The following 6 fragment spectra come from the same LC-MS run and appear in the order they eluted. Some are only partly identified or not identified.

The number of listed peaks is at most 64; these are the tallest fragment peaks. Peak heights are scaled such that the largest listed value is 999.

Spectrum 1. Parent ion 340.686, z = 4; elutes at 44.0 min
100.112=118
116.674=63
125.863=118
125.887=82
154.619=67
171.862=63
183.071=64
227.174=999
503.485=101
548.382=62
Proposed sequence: none found

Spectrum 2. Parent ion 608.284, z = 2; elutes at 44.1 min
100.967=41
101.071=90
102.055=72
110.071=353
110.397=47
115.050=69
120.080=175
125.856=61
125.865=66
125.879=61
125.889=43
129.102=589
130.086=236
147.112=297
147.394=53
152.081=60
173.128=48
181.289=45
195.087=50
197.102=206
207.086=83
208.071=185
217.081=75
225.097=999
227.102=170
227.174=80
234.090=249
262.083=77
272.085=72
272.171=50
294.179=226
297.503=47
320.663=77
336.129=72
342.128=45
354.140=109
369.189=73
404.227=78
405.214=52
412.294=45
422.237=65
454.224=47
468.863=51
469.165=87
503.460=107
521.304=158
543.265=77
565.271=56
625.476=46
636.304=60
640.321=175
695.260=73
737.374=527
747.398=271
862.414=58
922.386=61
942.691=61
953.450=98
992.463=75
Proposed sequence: SHEDPEVQFK
Conf.: 99%
Lower-ranked matches: none found
Theoretical neutral mass: 1214.5568 Da | Share of listed intensity explained: 60% | Bonds covered: 7 of 9 | Cleavage: one end was not made by the enzyme
Labelled peaks:
b2 225.097
y1-18 129.102
immonium H 110.071
y1 147.112
y6 747.398
y1-17 130.086
y2 294.179
a2 197.102
immonium F 120.080
internal-PE 227.102
y4 521.304
b3 354.140
immonium Q 101.071
b4 469.165
b2-18 207.086
y3-18 404.227
b6 695.260
immonium E 102.055
b3-18 336.129
y3 422.237
b8 922.386
y3-17 405.214
internal-PEVQ 454.224
internal-EDP 342.128

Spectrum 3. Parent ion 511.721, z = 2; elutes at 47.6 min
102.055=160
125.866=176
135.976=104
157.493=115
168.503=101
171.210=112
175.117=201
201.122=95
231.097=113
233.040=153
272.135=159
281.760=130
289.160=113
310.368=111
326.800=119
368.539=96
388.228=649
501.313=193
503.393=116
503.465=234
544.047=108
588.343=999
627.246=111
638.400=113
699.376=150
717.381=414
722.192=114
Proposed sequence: DCMGEVVNR
Conf.: 40%
Lower-ranked matches: none found
Labelled peaks:
y3 388.228
y1 175.117
immonium E 102.055
y2-17 272.135
y2 289.160

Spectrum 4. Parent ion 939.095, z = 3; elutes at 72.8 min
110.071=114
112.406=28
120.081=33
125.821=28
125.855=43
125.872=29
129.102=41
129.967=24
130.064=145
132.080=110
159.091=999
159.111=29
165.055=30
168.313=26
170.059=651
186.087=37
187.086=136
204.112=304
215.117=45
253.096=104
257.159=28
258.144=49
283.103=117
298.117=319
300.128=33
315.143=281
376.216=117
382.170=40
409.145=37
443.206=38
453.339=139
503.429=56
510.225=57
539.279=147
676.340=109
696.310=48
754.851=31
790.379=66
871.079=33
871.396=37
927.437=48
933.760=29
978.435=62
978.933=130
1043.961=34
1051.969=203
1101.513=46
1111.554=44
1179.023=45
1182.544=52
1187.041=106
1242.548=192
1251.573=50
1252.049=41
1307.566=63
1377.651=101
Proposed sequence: WQQGNVFSC[Propionamide]SVMHEALHNHYTQK
Conf.: 70%
Lower-ranked matches: none found
Labelled peaks:
immonium W 159.091
b2-17 298.117
b2 315.143
y17^2 1051.969
y21-17^2 1242.548
y4 539.279
y16^2 iso1 978.933
y3 376.216
immonium H 110.071
y5 676.340
y20^2 1187.041
y11 1377.651
y6 790.379
b11 1307.566
y16^2 978.435
y2-17 258.144
b6-17 696.310
y7 927.437
y18^2 1101.513
y9 1111.554
y1-18 129.102
b3 443.206
internal-QG 186.087
immonium F 120.081
internal-QGN 300.128
y12^2 754.851
y2-18 257.159

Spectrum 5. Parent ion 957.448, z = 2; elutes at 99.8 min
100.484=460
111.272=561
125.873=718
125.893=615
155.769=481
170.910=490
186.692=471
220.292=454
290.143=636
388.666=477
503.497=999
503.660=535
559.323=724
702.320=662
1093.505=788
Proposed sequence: QLCSFQIYEVPWEDR as its M+1 isotope
Conf.: 50%
Lower-ranked matches: none found
Labelled peaks:
y8 1093.505
y5 702.320
y2 290.143

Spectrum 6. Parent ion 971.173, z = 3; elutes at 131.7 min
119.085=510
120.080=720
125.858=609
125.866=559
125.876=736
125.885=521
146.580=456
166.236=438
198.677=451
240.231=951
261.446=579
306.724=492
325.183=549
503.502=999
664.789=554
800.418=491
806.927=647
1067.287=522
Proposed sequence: unknown

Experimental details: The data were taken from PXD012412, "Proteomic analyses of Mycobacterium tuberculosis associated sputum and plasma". The study covers Mycobacterium tuberculosis and Homo sapiens. Conditions of this sample: extract: FASP tryptic digest. Protease used: trypsin. Spectra were recorded on Q Exactive using HCD fragmentation.